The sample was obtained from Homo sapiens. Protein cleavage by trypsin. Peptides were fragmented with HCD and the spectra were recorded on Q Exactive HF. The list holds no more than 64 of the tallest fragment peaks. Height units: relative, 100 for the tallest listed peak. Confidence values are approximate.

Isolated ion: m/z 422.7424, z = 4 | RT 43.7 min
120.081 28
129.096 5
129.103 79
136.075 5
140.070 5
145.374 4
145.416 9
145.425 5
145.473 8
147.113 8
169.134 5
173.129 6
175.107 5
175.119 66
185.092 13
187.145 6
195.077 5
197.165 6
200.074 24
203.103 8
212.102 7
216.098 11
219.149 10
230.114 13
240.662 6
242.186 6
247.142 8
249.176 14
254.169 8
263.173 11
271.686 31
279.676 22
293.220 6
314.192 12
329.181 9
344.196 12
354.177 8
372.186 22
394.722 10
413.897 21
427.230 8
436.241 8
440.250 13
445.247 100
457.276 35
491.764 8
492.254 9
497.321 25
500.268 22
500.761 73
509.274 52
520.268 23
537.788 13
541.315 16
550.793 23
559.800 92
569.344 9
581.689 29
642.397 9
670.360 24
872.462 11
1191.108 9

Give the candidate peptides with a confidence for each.
LKNTLTQTTENLRR (high, 98%)

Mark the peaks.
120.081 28 ?
129.096 5 ?
129.103 79 ?
136.075 5 ?
140.070 5 ?
145.374 4 ?
145.416 9 ?
145.425 5 ?
145.473 8 ?
147.113 8 ?
169.134 5 ?
173.129 6 ?
175.107 5 int. TT-28
175.119 66 y1
185.092 13 int. TT-18
187.145 6 ?
195.077 5 ?
197.165 6 ?
200.074 24 ?
203.103 8 int. TT
212.102 7 int. TQ-18
216.098 11 int. NT
219.149 10 ?
230.114 13 int. TQ
240.662 6 ?
242.186 6 b2
247.142 8 ?
249.176 14 ?
254.169 8 ?
263.173 11 ?
271.686 31 ?
279.676 22 y4(2+)
293.220 6 ?
314.192 12 y2-17
329.181 9 int. NTL
344.196 12 y5(2+)
354.177 8 ?
372.186 22 ?
394.722 10 y6(2+)
413.897 21 ?
427.230 8 ?
436.241 8 y7-18(2+)
440.250 13 b4-17
445.247 100 y7(2+)
457.276 35 b4
491.764 8 ?
492.254 9 ?
497.321 25 ?
500.268 22 y8-18(2+)
500.761 73 y8-17(2+)
509.274 52 y8(2+)
520.268 23 ?
537.788 13 ?
541.315 16 y4-17
550.793 23 y9-18(2+)
559.800 92 y9(2+)
569.344 9 ?
581.689 29 ?
642.397 9 ?
670.360 24 y5-17
872.462 11 y7-17
1191.108 9 ?

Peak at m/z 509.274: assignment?
Ion y8(2+) is the peak at m/z 509.274: the last 8 residues (QTTENLRR), charge 2+.

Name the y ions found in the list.
y1, y4, y5, y6, y7, y8 and y9.

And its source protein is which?
Desmoplakin (DSP, P15924), residues 1412 to 1425.